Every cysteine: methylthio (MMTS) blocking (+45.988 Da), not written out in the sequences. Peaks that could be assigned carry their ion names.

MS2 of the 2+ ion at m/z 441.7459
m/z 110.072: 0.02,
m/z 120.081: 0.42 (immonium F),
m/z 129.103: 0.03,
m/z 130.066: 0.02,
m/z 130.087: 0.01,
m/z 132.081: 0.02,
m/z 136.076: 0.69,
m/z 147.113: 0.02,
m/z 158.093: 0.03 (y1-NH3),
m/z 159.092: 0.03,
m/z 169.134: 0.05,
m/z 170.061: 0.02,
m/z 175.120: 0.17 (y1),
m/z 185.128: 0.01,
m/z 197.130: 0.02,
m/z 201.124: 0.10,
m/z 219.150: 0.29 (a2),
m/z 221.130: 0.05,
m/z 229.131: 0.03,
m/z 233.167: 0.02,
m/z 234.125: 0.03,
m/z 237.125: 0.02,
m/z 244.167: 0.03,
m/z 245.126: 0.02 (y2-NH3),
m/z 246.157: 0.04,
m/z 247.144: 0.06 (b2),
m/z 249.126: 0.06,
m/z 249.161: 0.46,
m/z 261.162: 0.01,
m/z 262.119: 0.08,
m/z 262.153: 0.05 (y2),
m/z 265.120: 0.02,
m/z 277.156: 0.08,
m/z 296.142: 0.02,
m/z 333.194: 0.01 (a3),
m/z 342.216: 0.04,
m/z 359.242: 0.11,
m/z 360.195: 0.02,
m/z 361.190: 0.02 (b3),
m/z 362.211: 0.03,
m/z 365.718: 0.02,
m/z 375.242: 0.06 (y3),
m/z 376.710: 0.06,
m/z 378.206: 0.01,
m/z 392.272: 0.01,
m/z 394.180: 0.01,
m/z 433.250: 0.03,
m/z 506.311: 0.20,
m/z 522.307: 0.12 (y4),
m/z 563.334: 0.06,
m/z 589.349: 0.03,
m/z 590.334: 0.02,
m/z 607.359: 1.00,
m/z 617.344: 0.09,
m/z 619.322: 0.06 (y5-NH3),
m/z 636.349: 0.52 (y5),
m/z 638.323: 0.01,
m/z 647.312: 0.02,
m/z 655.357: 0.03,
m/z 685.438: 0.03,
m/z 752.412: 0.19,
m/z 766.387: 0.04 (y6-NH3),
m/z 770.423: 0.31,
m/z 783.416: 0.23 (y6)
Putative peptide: VFNFISR - 99%
Mods: none
Chemical formula: C42H63N11O10
Theoretical neutral mass: 881.4759 Da
Explained intensity: 33%
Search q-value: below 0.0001
Protein: Nucleus-vacuole junction protein 1 (NVJ1, P38881)
Taxon: Saccharomyces cerevisiae

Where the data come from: Derived from Saccharomyces cerevisiae. Sample conditions: material: mitochondria; method: Orbitrap Exploris 480, DDA positive mode. Proteins were cut into peptides with trypsin.